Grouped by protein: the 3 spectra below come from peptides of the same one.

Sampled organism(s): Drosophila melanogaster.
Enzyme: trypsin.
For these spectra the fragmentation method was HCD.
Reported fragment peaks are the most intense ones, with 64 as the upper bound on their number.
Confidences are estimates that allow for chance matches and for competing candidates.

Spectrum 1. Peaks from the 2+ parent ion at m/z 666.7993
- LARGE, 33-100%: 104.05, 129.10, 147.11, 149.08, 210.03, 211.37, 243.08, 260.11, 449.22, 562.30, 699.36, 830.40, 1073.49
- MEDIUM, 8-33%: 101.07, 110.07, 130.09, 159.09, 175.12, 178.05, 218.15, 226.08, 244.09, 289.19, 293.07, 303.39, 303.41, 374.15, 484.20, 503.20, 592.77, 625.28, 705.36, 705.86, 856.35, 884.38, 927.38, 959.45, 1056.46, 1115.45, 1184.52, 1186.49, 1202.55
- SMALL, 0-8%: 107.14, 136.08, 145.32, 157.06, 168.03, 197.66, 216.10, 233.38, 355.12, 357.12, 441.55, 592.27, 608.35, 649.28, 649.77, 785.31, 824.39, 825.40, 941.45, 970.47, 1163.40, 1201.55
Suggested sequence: MQNEMHLC(+57.02)AAK
Match confidence: 99%
Ion assignments:
mz,ion
147.11,y1
218.15,y2
289.19,y3
449.22,y4
562.30,y5
699.36,y6
830.40,y7
959.45,y8
1073.49,y9
1201.55,y10
260.11,b2
374.15,b3
503.20,b4
884.38,b7
1115.45,b9
1186.49,b10
129.10,y1-H2O
130.09,y1-NH3
1056.46,y9-NH3
1184.52,y10-NH3
592.27,y10-H2O++
592.77,y10-NH3++
243.08,b2-NH3
357.12,b3-NH3
216.10,internal NE-CO
226.08,internal NE-H2O
244.09,internal NE
101.07,imm(Q)
104.05,imm(M)
110.07,imm(H)
1202.55,y10 13C

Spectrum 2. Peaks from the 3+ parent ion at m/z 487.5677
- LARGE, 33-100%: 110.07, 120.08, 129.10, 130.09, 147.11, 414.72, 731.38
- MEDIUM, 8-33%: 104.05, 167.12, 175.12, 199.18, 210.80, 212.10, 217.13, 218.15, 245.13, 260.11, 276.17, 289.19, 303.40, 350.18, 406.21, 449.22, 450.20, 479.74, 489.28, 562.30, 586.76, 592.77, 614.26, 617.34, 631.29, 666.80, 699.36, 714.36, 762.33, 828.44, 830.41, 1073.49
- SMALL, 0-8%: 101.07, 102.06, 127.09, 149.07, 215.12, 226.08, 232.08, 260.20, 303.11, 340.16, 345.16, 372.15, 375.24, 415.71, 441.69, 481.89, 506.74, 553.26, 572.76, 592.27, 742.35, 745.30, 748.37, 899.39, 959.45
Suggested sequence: KMQNEMHLC(+57.02)AAK
Match confidence: 99%
Ion assignments:
mz,ion
147.11,y1
218.15,y2
289.19,y3
449.22,y4
562.30,y5
699.36,y6
350.18,y6++
830.41,y7
415.71,y7++
959.45,y8
1073.49,y9
666.80,y11++
631.29,b5
762.33,b6
899.39,b7
450.20,b7++
506.74,b8++
586.76,b9++
129.10,y1-H2O
130.09,y1-NH3
592.27,y10-H2O++
592.77,y10-NH3++
614.26,b5-NH3
745.30,b6-NH3
441.69,b7-NH3++
481.89,precursor-NH3+++
303.11,internal C(+57.02)AA
345.16,internal LC(+57.02)A
372.15,internal QNE
101.07,imm(Q)
102.06,imm(E)
104.05,imm(M)
110.07,imm(H)

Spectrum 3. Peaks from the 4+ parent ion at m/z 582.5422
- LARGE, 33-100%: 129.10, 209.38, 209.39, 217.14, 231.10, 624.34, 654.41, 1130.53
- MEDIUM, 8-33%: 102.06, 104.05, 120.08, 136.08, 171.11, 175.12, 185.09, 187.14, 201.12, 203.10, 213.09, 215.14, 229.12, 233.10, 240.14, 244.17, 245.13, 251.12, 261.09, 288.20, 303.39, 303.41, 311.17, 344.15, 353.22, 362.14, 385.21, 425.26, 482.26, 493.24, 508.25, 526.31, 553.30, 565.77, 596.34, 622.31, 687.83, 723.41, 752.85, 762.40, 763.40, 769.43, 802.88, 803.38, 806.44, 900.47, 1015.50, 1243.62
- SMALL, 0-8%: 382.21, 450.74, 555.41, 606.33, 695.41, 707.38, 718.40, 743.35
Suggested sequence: (-17.03)-QKIEAAVTEMIDDMDKTHLR
Match confidence: 99%
Ion assignments:
mz,ion
175.12,y1
288.20,y2
425.26,y3
526.31,y4
654.41,y5
769.43,y6
900.47,y7
450.74,y7++
1015.50,y8
508.25,y8++
1130.53,y9
565.77,y9++
1243.62,y10
622.31,y10++
687.83,y11++
802.88,y13++
240.14,b2
353.22,b3
482.26,b4
553.30,b5
624.34,b6
723.41,b7
743.35,y12-H2O++
606.33,b6-H2O
806.44,b8-H2O
596.34,a6
695.41,a7
171.11,internal AV
201.12,internal VT
203.10,internal TE-CO
213.09,internal TE-H2O
217.14,internal MI-CO
229.12,internal ID
231.10,internal TE
233.10,internal EM-CO
245.13,internal MI
261.09,internal EM
344.15,internal IDD
362.14,internal TEM
385.21,internal IEAA
102.06,imm(E)
104.05,imm(M)
803.38,y13++ 13C

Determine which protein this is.
GEO08987p1 (Dmel\CG5323, Q7JVK8).

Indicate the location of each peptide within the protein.
QKIEAAVTEMIDDMDKTHLR (7-26), KMQNEMHLCAAK (27-38), MQNEMHLCAAK (28-38).

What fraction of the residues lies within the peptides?
22% coverage, from 32 of 146 residues.